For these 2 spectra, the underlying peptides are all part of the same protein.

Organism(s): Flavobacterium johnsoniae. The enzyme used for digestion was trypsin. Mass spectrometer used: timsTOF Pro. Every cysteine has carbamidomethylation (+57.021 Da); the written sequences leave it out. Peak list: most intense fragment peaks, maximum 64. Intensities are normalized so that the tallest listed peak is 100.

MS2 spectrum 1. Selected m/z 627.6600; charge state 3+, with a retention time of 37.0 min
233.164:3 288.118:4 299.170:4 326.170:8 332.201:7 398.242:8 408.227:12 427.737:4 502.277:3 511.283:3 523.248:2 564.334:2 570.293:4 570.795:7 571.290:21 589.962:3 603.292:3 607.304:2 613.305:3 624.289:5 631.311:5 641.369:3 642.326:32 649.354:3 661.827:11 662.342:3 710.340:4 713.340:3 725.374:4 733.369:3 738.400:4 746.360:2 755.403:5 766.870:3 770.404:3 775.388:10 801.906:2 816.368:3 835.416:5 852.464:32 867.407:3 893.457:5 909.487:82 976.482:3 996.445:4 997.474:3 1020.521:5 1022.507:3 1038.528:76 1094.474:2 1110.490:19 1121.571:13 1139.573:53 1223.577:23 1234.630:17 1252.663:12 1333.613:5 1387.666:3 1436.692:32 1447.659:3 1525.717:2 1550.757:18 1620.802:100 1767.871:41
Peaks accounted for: [(233.164, "a2"), (299.170, "internal-ALN"), (332.201, "b3"), (398.242, "internal-ALNV"), (589.962, "y16+++"), (603.292, "y11-H2O++"), (624.289, "y6"), (641.369, "b6-NH3"), (661.827, "y12++"), (710.340, "y13-NH3++"), (766.870, "y14-NH3++"), (775.388, "y14++"), (801.906, "y15-H2O++"), (867.407, "y8"), (996.445, "y9"), (1110.490, "y10"), (1223.577, "y11"), (1436.692, "y13"), (1620.802, "y15"), (1767.871, "y16")]
Ranked matches: {"LFALNVINEDKSESSSK": "confident, 99%"}
Another precursor seems to contribute: ITEGPIAYFNK (2+), giving y3 408.227, y4 571.290, y5 642.326, y7 852.464, y8 909.487, y9 1038.528, y10 1139.573

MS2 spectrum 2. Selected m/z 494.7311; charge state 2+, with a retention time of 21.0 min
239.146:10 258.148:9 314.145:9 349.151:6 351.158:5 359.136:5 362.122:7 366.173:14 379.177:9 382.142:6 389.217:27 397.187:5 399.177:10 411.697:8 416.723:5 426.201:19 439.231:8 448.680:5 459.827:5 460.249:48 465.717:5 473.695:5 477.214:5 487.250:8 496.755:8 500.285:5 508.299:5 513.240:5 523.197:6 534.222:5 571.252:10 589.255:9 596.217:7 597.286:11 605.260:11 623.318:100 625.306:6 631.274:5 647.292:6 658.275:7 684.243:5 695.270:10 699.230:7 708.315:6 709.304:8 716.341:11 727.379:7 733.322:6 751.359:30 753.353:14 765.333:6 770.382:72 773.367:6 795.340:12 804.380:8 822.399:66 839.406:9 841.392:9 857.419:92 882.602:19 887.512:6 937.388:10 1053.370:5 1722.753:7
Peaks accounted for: [(258.148, "y2-NH3"), (314.145, "internal-ANQ"), (349.151, "internal-YAN"), (389.217, "y3"), (460.249, "y4"), (477.214, "internal-YANQ"), (623.318, "y5"), (753.353, "y6-NH3"), (770.382, "y6"), (839.406, "y7-H2O"), (857.419, "y7")]
Ranked matches: {"MSFYANQK": "confident, 99%"}

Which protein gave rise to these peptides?
Kef-type K+ transport system, membrane component KefB (SAMN05444388_11675, A0A1M5VAH9).

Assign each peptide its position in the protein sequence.
LFALNVINEDKSESSSK (451-467), MSFYANQK (590-597).

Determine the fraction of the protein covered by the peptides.
25/706 residues (4%).